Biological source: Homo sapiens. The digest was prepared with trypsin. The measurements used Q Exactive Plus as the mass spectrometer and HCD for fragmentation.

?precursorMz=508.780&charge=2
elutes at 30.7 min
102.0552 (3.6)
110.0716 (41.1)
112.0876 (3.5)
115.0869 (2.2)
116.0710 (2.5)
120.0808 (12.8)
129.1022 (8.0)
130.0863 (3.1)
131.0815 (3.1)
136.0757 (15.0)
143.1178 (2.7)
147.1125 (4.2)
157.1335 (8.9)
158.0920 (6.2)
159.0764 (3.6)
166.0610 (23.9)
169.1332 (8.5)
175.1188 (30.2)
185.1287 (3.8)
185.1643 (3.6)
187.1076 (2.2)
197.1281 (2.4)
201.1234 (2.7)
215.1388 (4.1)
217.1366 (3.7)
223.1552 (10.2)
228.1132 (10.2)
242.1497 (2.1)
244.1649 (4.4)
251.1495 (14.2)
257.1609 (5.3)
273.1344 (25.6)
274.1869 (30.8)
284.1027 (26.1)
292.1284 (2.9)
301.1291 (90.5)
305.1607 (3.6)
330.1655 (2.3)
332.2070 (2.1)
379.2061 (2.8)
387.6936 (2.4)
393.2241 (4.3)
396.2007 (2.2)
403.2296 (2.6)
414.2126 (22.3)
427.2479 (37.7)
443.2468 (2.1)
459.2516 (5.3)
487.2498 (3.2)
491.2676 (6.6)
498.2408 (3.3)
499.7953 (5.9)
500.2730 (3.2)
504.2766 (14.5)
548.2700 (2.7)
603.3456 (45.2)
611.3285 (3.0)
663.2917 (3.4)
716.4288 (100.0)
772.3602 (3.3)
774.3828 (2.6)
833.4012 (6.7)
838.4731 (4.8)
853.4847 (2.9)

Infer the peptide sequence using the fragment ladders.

The 2+ precursor ion, m/z 508.780, has neutral mass 1015.545 Da.

y-ion series, C-terminus onward, starting at 19.018 (water plus a proton):
y1 175.1188: +156.1010 = R
y2 274.1869: +99.0681 = V
y3 403.2296: +129.0427 = E
y4 504.2766: +101.0470 = T
y5 603.3456: +99.0690 = V
y6 716.4288: +113.0832 = L/I
y7 853.4847: +137.0559 = H
From the end of the y ladder to the whole peptide (MH+): 163.07 = Y

b series, N-terminal end first, starting from the mass of a proton (1.007):
b2 301.1291: +300.1218 = a gap (could be H + Y, or N + W, in either order)
b3 414.2126: +113.0835 = L/I

The matched peptide reads YHLVTEVR and has a calculated mass of 1015.545 Da. The ladders do not distinguish L from I.

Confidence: very high, 99%
Fragment matches:
175.1188 → y1
274.1869 → y2
403.2296 → y3
504.2766 → y4
603.3456 → y5
716.4288 → y6
853.4847 → y7
427.2479 → y7++
301.1291 → b2
414.2126 → b3
158.0920 → y1-NH3
257.1609 → y2-NH3
487.2498 → y4-NH3
396.2007 → b3-H2O
273.1344 → a2
201.1234 → internal VT
223.1552 → internal HL-CO
251.1495 → internal HL
330.1655 → internal VTE
443.2468 → internal LVTE
102.0552 → immonium E
110.0716 → immonium H
112.0876 → immonium R-NH3
136.0757 → immonium Y